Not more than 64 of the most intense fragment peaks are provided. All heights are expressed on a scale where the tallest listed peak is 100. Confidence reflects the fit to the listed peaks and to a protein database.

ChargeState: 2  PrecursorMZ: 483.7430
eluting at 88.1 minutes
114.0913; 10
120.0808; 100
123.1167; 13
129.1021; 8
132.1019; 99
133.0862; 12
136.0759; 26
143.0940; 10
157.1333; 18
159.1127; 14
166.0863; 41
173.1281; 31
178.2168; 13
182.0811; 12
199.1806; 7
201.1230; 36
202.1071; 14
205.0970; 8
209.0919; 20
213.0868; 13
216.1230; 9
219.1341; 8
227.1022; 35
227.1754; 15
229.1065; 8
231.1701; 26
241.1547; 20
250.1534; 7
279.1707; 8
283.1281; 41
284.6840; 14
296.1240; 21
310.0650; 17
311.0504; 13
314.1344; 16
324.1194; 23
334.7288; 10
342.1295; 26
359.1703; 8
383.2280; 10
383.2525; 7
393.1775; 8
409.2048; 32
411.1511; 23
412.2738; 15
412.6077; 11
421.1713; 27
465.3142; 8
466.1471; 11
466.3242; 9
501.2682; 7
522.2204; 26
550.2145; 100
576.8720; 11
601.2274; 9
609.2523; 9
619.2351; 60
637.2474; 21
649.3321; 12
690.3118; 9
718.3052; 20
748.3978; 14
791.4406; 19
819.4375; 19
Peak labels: 114.0913 y1-H2O | 132.1019 y1 | 209.0919 b2 | 231.1701 y2 | 296.1240 a3 | 314.1344 internal PES | 324.1194 b3 | 342.1295 internal DPE | 393.1775 a4 | 421.1713 b4 | 522.2204 a5 | 550.2145 b5 | 609.2523 a6 | 619.2351 b6-H2O | 637.2474 b6 | 718.3052 b7-H2O
Peptide: [-17.0265]-QPDPESVVL
Probability correct: 0.99
Modifications: cyclisation to pyroglutamate on the N-terminus
Molecular formula: C43H67N9O16
Calculated mass: 965.4706 Da
Mass error: +0.9 ppm
Intensity explained: 39%
Observed mass: 965.471 Da
Residues whose order the peaks leave open: Q1-P2

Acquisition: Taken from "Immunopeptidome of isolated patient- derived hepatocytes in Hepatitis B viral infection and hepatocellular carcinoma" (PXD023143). Sample organism: Homo sapiens. Conditions of this sample: extract: HLA-I bound peptides (immunoprecipitation). Digestion protocol: none (no protease). Acquisition: HCD on Orbitrap Fusion Lumos.